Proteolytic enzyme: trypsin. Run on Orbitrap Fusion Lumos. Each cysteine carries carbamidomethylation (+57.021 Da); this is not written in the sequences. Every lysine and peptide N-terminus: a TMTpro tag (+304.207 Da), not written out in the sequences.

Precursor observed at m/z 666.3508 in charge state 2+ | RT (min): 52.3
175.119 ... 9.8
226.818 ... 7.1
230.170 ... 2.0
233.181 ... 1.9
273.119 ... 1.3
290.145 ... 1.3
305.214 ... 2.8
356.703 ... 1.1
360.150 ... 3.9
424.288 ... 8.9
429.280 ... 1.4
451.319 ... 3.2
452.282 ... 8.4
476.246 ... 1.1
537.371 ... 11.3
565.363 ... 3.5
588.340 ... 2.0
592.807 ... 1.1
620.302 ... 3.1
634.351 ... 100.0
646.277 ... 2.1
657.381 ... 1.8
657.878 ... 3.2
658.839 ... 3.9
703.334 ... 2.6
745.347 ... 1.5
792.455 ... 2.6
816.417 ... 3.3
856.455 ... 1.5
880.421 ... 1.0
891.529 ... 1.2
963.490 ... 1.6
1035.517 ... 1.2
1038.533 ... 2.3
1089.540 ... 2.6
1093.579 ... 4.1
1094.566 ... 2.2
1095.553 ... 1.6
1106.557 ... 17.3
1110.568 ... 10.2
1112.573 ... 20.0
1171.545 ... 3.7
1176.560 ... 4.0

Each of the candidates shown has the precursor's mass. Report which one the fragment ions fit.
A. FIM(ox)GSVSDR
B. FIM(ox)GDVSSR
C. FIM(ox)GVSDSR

A = FIM(ox)GSVSDR. b and y ions matched to peaks: 8 for A, 5 for B and 5 for C.

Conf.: 99%
Explained peaks:
  175.119 y1
  290.145 y2
  476.246 y4
  620.302 y6
  880.421 y8
  452.282 b1
  565.363 b2
  856.455 b5
  273.119 y2-NH3
  360.150 y3-NH3
  703.334 y7-CH4SO
  816.417 y8-CH4SO
  792.455 b5-CH4SO
  891.529 b6-CH4SO
  1093.579 b8-CH4SO
  424.288 a1
  537.371 a2
  634.351 precursor-CH4SO^2+
  305.214 whole tag